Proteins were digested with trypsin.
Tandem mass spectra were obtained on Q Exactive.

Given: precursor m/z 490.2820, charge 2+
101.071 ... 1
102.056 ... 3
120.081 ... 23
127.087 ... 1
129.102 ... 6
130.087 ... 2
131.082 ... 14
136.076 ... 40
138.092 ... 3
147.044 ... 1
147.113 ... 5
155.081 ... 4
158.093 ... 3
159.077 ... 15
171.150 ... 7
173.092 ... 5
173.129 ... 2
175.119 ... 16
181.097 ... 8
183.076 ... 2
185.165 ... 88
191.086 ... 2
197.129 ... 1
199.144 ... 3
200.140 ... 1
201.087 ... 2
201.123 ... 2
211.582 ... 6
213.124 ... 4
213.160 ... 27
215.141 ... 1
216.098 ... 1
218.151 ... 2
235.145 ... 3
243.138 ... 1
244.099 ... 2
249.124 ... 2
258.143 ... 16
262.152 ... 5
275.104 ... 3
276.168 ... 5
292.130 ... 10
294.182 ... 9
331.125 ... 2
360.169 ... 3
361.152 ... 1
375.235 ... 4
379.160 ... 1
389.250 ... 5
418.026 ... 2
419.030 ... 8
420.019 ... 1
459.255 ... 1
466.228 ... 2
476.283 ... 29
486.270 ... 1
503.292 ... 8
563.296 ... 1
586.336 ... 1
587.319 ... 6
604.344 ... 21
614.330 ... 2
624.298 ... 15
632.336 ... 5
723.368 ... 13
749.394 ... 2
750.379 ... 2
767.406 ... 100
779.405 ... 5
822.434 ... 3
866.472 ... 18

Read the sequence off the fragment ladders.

The precursor appears at m/z 490.2820 with charge 2+; its neutral mass is 978.549 Da.

The y series goes from the C-terminus, and its starting value is water plus a proton (19.018):
y1 175.119: +156.101 = R
y2 276.168: +101.049 = T
y3 389.250: +113.082 = L/I
y4 476.283: +87.033 = S
y5 604.344: +128.061 = Q
y6 767.406: +163.062 = Y
y7 866.472: +99.066 = V
From the last y ion to the intact peptide (MH+): 113.08 = L/I

The peptide in the match is IVYQSLTR, at 978.550 Da by calculation. The masses do not tell L from I, so that choice is not read from the ladders.

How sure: confident, 99%
Peak annotations:
101.071 → imm(Q)
136.076 → imm(Y)
158.093 → y1-17
173.129 → internal SL-28
175.119 → y1
185.165 → a2
197.129 → internal LT-18
201.123 → internal SL
213.160 → b2
215.141 → internal LT
216.098 → internal QS
276.168 → y2
292.130 → internal YQ
361.152 → internal YQS-18
379.160 → internal YQS
389.250 → y3
459.255 → y4-17
476.283 → y4
486.270 → b4-18
586.336 → y5-18
587.319 → y5-17
604.344 → y5
749.394 → y6-18
750.379 → y6-17
767.406 → y6
866.472 → y7